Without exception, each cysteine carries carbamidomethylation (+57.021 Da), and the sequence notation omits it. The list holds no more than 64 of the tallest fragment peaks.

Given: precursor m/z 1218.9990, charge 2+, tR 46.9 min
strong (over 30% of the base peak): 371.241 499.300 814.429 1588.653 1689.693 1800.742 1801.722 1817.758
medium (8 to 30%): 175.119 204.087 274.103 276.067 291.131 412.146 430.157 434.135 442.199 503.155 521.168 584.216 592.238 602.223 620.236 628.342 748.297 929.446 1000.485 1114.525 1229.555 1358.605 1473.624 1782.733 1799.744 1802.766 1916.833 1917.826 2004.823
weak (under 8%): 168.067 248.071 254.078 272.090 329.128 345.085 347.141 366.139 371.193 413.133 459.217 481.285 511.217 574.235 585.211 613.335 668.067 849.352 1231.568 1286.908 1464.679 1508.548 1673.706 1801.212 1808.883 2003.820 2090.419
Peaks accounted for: 175.119 (y(1)) | 371.241 (y(3)) | 499.300 (y(4)) | 628.342 (y(5)) | 814.429 (y(6)) | 929.446 (y(7)) | 1000.485 (y(8)) | 1114.525 (y(9)) | 1229.555 (y(10)) | 1358.605 (y(11)) | 1473.624 (y(12)) | 1588.653 (y(13)) | 1689.693 (y(14)) | 1817.758 (y(15)) | 1916.833 (y(16)) | 274.103 (b(3)) | 434.135 (b(4)) | 521.168 (b(5)) | 620.236 (b(6)) | 748.297 (b(7)) | 849.352 (b(8)) | 1508.548 (b(14)) | 1799.744 (y(15)-H2O) | 1800.742 (y(15)-NH3) | 503.155 (b(5)-H2O) | 602.223 (b(6)-H2O) | 592.238 (a(6)) | 248.071 (CS internal) | 276.067 (DC internal) | 329.128 (CSV-H2O internal) | 347.141 (CSV internal) | 430.157 (EDNA internal) | 1917.826 (y(16) 13C)
Peptide matches:
* SADCSVQTDDEDNADWEQPVR: high
Modified residues: only the fixed ones | Precursor error: +2.6 ppm | Intensity explained: 75% | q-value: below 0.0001 | Precursor neutral mass: 2435.983 Da

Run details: The sample under study is from Mus musculus. Recorded for this sample: material: brain tryptic digest; dose: 100 ng peptide injected. The proteins had been digested by trypsin. Instrument: Q Exactive; fragmentation: HCD.